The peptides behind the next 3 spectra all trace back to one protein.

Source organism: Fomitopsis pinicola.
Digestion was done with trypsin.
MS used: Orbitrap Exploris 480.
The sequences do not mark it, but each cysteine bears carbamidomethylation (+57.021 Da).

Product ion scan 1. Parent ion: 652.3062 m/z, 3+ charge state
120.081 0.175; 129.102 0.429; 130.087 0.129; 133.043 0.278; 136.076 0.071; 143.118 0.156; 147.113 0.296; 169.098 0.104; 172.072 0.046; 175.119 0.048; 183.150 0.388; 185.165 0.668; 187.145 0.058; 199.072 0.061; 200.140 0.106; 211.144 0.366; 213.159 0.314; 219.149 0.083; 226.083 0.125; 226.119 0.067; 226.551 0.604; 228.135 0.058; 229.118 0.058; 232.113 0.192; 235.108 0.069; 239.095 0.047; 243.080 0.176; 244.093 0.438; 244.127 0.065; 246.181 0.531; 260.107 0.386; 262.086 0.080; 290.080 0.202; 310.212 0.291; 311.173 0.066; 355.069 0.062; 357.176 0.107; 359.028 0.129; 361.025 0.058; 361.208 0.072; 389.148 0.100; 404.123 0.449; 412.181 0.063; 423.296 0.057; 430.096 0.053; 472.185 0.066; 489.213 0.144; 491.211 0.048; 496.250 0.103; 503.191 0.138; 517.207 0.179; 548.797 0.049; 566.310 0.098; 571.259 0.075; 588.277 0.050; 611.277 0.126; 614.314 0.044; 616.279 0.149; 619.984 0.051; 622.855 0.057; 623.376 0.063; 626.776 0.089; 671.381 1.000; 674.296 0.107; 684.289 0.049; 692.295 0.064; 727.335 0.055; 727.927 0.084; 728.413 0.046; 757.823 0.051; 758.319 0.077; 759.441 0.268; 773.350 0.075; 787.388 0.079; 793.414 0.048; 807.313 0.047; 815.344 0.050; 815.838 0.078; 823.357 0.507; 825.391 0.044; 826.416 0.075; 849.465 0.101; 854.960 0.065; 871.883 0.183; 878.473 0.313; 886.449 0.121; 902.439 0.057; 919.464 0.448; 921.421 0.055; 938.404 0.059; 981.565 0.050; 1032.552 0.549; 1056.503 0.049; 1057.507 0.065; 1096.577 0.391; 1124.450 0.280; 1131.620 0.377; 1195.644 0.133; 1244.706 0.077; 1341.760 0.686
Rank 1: LVIDFDKGEDPDDAYSR - 99%
Peak identities: 120.081 (Imm-F), 136.076 (Imm-Y), 175.119 (y1), 185.165 (a2), 213.159 (b2), 412.181 (y7(2+)), 496.250 (y4), 611.277 (y5), 626.776 (y11(2+)), 684.289 (y12(2+)), 757.823 (y13(2+)), 758.319 (y13(2+) M+1), 815.344 (y14(2+)), 823.357 (y7), 871.883 (y15(2+)), 921.421 (y16(2+)), 1124.450 (y10)

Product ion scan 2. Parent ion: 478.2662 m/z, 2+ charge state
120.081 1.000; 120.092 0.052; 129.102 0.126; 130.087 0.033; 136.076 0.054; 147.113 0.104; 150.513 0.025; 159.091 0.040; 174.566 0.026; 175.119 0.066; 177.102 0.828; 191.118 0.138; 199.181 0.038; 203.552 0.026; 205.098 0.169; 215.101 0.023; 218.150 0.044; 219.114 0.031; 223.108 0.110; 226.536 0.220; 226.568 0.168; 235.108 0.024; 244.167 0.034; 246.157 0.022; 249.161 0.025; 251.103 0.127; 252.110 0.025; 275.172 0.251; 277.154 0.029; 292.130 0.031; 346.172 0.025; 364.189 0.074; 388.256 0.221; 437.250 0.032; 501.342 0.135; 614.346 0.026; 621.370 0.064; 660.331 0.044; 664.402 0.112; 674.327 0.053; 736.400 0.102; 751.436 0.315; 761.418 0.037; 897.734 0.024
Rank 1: GFSYIIGAK - 99%
Peak identities: 120.081 (Imm-F), 129.102 (y1-H2O), 130.087 (y1-NH3), 136.076 (Imm-Y), 147.113 (y1), 177.102 (a2), 205.098 (b2), 218.150 (y2), 223.108 (int(SY-CO)), 235.108 (int(FS)), 249.161 (int(YI-CO)), 251.103 (int(SY)), 275.172 (y3), 277.154 (int(YI)), 292.130 (b3), 364.189 (int(SYI)), 388.256 (y4), 501.342 (y5), 664.402 (y6), 751.436 (y7)

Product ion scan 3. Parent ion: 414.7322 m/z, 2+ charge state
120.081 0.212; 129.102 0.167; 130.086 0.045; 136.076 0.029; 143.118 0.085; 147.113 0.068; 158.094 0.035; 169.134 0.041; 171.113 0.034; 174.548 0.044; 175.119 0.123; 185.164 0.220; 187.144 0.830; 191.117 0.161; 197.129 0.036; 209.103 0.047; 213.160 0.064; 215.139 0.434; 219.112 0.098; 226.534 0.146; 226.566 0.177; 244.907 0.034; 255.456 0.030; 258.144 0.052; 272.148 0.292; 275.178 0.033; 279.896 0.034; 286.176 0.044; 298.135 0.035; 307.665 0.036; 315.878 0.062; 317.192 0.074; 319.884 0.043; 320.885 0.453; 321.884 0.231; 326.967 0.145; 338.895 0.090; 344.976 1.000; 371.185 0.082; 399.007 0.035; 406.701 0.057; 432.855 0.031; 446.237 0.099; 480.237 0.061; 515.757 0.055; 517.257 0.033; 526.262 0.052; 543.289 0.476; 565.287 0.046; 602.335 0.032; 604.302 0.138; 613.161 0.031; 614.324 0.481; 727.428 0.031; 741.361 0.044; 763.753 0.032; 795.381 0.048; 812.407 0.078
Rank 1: TLAPEAAR - 99%
Peak identities: 158.094 (y1-NH3), 175.119 (y1), 187.144 (a2), 197.129 (b2-H2O), 215.139 (b2), 272.148 (y5(2+)), 286.176 (b3), 307.665 (y6(2+)), 317.192 (y3), 446.237 (y4), 526.262 (y5-NH3), 543.289 (y5), 614.324 (y6)

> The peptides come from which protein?
Peptidase M1 leukotriene A4 hydrolase/aminopeptidase C-terminal domain-containing protein (FOMPIDRAFT_1163900, S8FMY8, Fomitopsis schrenkii).

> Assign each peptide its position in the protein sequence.
GFSYIIGAK (351-359), LVIDFDKGEDPDDAYSR (377-393), TLAPEAAR (574-581).

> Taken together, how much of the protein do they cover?
Together they cover 34 out of 640 residues (5%).